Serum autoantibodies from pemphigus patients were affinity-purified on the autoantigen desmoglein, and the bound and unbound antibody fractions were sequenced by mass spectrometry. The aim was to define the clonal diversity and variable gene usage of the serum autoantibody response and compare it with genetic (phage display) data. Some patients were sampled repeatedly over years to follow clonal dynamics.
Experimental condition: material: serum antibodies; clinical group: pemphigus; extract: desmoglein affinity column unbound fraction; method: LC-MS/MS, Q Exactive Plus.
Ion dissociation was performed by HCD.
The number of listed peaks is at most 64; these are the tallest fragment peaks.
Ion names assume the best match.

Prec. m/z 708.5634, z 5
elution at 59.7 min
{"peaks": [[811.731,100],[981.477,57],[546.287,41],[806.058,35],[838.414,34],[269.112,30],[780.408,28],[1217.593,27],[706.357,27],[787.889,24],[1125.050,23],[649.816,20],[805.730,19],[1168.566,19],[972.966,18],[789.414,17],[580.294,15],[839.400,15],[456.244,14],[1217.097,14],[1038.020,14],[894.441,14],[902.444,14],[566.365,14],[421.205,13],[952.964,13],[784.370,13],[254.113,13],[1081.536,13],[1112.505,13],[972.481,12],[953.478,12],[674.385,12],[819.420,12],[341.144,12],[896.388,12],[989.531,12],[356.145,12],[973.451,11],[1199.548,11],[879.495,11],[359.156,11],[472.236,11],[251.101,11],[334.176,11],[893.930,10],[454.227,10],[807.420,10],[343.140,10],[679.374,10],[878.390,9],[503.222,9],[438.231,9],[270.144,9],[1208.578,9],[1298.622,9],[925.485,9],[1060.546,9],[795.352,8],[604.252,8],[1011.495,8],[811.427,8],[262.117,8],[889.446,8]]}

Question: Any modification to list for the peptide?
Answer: Yes, the following: carbamidomethylation on C23.

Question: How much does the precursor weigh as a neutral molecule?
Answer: Evaluating 5 × (m/z − 1.00728) gives 3537.781 Da.

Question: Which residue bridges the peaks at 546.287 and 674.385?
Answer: The residue matching the gap of 128.098 is lysine (K), residue mass 128.095.

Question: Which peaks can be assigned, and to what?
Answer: 546.29 [y5] | 674.39 [y6] | 925.49 [y8] | 1298.62 [y11] | 649.82 [y11^2] | 706.36 [y12^2] | 787.89 [y13^2] | 838.41 [y14^2] | 902.44 [y15^2] | 952.96 [y16^2] | 981.48 [y17^2] | 1038.02 [y18^2] | 1081.54 [y19^2] | 1125.05 [y20^2] | 1168.57 [y21^2] | 1217.10 [y22^2] | 811.73 [y22^3] | 334.18 [b3] | 421.21 [b4] | 807.42 [b8] | 893.93 [y15-NH3^2] | 972.48 [y17-H2O^2] | 972.97 [y17-NH3^2] | 1208.58 [y22-NH3^2] | 789.41 [b8-H2O] | 989.53 [b10-H2O] | 251.10 [int YS] | 359.16 [int PSSS] | 472.24 [int PSSSL] | 1217.59 [y22^2 iso1]

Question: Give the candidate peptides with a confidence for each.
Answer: GLYSLSSVVTVPSSSLGTQTYIC(cam)NVNHKPSNTK
Confidence: 99%
Runners-up: none